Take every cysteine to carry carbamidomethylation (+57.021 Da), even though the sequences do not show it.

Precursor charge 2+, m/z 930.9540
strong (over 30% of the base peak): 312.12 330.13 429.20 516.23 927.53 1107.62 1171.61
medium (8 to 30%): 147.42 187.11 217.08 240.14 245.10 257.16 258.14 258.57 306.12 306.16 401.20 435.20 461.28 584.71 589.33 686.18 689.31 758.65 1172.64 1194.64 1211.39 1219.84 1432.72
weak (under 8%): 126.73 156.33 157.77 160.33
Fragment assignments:
m/z 187.11: a2
m/z 217.08: internal TD
m/z 245.10: internal PM[Oxidation]
m/z 257.16: y2-18
m/z 258.14: y2-17
m/z 312.12: b3-18
m/z 330.13: b3
m/z 401.20: a4
m/z 429.20: b4
m/z 461.28: y4
m/z 516.23: b5
m/z 589.33: y5
m/z 927.53: y8
m/z 1107.62: y10-64
m/z 1171.61: y10
m/z 1432.72: y13
Assignment: [Acetyl]-ATDVSSSPM[Oxidation]PQLQSVQK (0.90)
Mods: acetylation on the N-terminus and oxidation on M9; Chemical formula: C77H129N21O30S; Theoretical neutral mass: 1859.8935 Da; Backbone bonds with an ion: 7 of 16; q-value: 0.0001; Neutral mass: 1859.893 Da; Order not shown by the fragments: A1-D3, P8-M9, P10-L12, S14-K17

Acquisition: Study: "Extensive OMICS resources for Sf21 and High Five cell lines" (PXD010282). Organisms in this study: Spodoptera frugiperda and Trichoplusia ni. Sample conditions: strain: High Five; material: cells; extract: tryptic peptides, high pH reversed-phase prefractionated; method: MaxQuant Andromeda peak list, HCD FTMS. Proteolysis: trypsin. Note that fragments of known charge are reported as if singly charged.